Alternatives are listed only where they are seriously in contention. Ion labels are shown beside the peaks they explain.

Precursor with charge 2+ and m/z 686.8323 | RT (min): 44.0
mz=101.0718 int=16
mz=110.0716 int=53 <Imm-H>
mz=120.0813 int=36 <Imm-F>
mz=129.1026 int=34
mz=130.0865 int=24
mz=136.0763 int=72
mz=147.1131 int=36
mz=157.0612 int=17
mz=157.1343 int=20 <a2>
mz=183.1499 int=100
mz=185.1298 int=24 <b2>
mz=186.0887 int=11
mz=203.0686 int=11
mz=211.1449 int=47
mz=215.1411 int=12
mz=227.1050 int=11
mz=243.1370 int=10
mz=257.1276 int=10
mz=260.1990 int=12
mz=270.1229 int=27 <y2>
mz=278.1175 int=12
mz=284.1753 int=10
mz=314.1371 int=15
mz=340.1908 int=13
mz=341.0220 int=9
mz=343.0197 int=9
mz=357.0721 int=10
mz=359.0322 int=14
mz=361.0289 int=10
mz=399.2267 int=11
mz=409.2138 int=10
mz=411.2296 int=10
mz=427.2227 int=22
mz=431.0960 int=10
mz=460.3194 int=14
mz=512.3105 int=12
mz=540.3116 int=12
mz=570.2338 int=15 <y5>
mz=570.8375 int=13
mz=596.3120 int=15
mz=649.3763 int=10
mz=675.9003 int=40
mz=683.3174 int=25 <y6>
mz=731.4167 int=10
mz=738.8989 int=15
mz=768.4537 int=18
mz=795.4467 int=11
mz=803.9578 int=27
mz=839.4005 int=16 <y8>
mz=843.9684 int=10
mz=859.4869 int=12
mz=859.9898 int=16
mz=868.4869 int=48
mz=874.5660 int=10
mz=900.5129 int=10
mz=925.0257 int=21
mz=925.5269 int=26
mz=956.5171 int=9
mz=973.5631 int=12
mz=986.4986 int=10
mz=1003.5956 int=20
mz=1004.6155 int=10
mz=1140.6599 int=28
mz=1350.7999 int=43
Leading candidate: IASDFGVLNDAHN [0.75]
Neutral mass: 1371.650 Da

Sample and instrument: The sample was taken from Saccharomyces cerevisiae. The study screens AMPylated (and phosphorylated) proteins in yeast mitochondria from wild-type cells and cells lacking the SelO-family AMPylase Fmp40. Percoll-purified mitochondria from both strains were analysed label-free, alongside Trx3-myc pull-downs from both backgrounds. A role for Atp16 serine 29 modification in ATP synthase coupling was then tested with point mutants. Sample conditions: material: mitochondria; genotype: fmp40 deletion; method: Orbitrap Exploris 480, DDA positive mode. The digesting enzyme was trypsin. Ion dissociation was performed by HCD.